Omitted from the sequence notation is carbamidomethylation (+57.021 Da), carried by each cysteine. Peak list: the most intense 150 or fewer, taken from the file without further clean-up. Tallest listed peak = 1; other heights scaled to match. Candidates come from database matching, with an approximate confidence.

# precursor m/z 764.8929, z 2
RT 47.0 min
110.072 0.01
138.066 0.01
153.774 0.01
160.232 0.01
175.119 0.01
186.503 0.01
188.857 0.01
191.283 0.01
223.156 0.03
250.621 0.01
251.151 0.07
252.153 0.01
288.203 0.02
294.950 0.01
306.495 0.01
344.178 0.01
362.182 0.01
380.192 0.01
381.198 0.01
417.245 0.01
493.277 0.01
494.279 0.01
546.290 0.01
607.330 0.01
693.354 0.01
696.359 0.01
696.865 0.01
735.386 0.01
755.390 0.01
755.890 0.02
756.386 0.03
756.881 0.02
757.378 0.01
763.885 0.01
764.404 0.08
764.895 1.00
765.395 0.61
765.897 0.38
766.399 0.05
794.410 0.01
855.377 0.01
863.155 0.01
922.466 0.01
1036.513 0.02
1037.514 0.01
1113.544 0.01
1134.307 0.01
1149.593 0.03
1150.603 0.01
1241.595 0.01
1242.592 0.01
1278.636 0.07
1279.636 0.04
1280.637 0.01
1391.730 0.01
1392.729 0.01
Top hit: HLQ[+0.9840]INQTFEELR
Conf.: 0.99
Runners-up: none
Monoisotopic mass: 1527.7682 Da
Mass error: +2.0 ppm
Intensity explained: 96%
Cleavages seen: 11 of 11
Observed mass: 1527.771 Da
Peak annotations: 175.12 y1; 288.20 y2; 417.25 y3; 546.29 y4; 693.35 y5; 794.41 y6; 922.47 y7; 1036.51 y8; 1149.59 y9; 1278.64 y10; 1391.73 y11; 696.36 y11^2; 251.15 b2; 380.19 b3; 493.28 b4; 607.33 b5; 735.39 b6; 1241.60 b10; 362.18 b3-H2O; 223.16 a2; 755.89 parent-H2O^2; 756.39 parent-NH3^2; 764.90 parent^2; 110.07 H immonium; 252.15 b2 isotope; 381.20 b3 isotope; 494.28 b4 isotope; 696.87 y11^2 isotope; 756.88 parent-NH3^2 isotope; 757.38 parent-NH3^2 2nd isotope; 765.40 parent^2 isotope; 765.90 parent^2 2nd isotope; 766.40 parent^2 3rd isotope; 1037.51 y8 isotope; 1150.60 y9 isotope; 1242.59 b10 isotope; 1279.64 y10 isotope; 1280.64 y10 2nd isotope; 1392.73 y11 isotope

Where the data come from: The sample was sourced from Homo sapiens. The protease used was trypsin. Spectra were acquired by HCD fragmentation.